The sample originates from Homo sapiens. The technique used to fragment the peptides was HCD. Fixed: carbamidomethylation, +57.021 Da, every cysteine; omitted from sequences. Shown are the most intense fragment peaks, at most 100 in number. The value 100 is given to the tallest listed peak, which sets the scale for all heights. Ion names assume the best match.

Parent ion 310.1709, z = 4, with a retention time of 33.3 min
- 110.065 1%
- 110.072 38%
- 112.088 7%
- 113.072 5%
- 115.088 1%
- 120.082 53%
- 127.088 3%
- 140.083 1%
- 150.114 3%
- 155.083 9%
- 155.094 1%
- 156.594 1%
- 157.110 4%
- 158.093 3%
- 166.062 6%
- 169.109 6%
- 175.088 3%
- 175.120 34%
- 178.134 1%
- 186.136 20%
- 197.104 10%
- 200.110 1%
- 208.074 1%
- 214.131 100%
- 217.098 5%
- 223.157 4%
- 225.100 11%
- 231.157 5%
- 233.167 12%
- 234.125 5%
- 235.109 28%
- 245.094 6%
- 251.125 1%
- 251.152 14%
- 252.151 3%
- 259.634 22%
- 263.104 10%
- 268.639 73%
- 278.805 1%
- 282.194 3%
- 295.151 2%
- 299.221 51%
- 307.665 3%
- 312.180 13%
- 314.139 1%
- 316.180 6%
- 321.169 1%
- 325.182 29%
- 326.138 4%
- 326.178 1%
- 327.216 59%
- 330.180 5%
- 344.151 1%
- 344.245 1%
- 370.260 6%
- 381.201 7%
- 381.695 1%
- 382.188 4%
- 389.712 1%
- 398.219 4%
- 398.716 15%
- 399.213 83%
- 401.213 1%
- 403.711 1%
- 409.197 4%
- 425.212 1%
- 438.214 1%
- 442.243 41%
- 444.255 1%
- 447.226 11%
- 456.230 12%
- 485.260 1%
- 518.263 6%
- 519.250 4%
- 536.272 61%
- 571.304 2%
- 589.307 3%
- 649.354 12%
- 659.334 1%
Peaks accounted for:
mz,ion
110.072,immonium H
112.088,immonium R-NH3
120.082,immonium F
156.594,y2 2+
157.110,y1-H2O
158.093,y1-NH3
175.120,y1
186.136,a2
197.104,b2-NH3
200.110,y3 2+
214.131,b2
223.157,int LH-CO
225.100,int HS
235.109,int DF-CO
251.152,int LH
259.634,y4-H2O 2+
263.104,int DF
268.639,y4 2+
295.151,y2-NH3
299.221,a3
312.180,y2
316.180,y5-H2O 2+
325.182,y5 2+
327.216,b3
381.201,y3-H2O
382.188,y3-NH3
389.712,y6-H2O 2+
398.219,int FLH
398.716,y6 2+
399.213,y3
425.212,b4-NH3
442.243,b4
447.226,y7-H2O 2+
456.230,y7 2+
518.263,y4-H2O
519.250,y4-NH3
536.272,y4
571.304,b5-H2O
589.307,b5
649.354,y5
Proposed peptide: RGLDFLHSHR
Chance of being right: 99%
Error: +5.6 ppm | Bonds covered: 8 of 9 | Protein: Cyclin-dependent kinase 6 (CDK6, Q00534) | Species: Homo sapiens | Observed mass: 1236.654 Da | Residues whose order the peaks leave open: R1-G2